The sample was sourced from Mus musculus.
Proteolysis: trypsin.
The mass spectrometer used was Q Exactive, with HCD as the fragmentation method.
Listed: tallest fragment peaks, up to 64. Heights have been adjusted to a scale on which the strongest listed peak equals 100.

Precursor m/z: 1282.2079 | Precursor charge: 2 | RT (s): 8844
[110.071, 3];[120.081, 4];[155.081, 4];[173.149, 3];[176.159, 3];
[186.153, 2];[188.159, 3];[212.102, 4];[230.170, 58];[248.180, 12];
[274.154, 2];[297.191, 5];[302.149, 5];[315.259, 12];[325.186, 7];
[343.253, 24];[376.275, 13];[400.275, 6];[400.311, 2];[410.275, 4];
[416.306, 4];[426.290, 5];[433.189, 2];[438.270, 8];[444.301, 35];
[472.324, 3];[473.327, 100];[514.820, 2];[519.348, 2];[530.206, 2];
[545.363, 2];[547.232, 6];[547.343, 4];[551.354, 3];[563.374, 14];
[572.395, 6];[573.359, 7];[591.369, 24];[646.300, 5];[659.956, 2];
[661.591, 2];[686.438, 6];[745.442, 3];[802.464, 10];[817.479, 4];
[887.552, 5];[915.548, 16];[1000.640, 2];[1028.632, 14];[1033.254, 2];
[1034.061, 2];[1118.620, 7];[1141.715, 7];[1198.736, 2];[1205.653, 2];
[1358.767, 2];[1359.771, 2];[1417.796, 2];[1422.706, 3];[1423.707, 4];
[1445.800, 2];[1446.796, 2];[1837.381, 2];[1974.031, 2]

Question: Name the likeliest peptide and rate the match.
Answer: [TMT6plex]-LTFPGGLLIGC[Carbamidomethyl]SPGFMNVPK[TMT6plex]
ID confidence: high, 99%

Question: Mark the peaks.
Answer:
y1	376.275
y2	473.327
y3	572.395
y4	686.438
y5	817.479
y8	1118.620
y9	1205.653
y11	1422.706
b1	343.253
b2	444.301
b3	591.369
b5	745.442
b6	802.464
b7	915.548
b8	1028.632
b9	1141.715
b10	1198.736
b11	1358.767
b12	1445.800
b2-18	426.290
b3-18	573.359
a1	315.259
a2	416.306
a3	563.374
a7	887.552
a8	1000.640
a12	1417.796
int PG	155.081
int PGG	212.102
int FPG	302.149
int PGGL	325.186
int PGFM	433.189
int PGGLL	438.270
int PGFMN	547.232
int PGGLLI	551.354
int PGFMNV	646.300
immonium F	120.081
cleaved tag	230.170
b11 iso1	1359.771
y11 iso1	1423.707
b12 iso1	1446.796

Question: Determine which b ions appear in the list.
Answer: b1, b2, b3, b5, b6, b7, b8, b9, b10, b11 and b12.